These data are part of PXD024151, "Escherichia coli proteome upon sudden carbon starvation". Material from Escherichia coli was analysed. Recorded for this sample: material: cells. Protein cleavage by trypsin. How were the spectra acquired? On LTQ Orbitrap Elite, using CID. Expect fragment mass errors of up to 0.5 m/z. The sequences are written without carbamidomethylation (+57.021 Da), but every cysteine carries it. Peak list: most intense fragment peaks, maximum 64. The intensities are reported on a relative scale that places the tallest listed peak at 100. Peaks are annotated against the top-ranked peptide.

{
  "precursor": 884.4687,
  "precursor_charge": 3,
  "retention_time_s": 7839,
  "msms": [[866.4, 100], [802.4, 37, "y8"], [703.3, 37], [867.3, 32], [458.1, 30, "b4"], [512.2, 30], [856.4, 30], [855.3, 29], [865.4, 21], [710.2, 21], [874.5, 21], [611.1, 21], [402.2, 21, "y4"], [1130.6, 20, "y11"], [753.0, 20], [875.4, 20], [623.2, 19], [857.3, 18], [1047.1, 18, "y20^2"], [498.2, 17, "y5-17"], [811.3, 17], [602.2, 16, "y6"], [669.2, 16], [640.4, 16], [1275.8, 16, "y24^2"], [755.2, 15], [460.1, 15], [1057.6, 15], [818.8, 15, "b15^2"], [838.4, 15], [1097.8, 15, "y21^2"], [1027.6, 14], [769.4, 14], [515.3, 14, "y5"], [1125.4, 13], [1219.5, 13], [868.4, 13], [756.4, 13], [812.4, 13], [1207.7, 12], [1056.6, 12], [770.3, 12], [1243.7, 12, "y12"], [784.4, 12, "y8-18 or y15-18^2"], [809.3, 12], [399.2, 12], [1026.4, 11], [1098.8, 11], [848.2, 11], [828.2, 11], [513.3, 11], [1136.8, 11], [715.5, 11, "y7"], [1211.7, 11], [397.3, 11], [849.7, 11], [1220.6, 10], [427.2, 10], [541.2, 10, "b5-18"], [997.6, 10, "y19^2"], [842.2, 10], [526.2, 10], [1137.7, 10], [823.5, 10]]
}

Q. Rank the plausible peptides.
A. TENLTVSYGTDKVLNDVSLSLPTGK, 99%

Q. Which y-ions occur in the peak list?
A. y4, y5, y6, y7, y8, y11, y12, y19, y20, y21 and y24.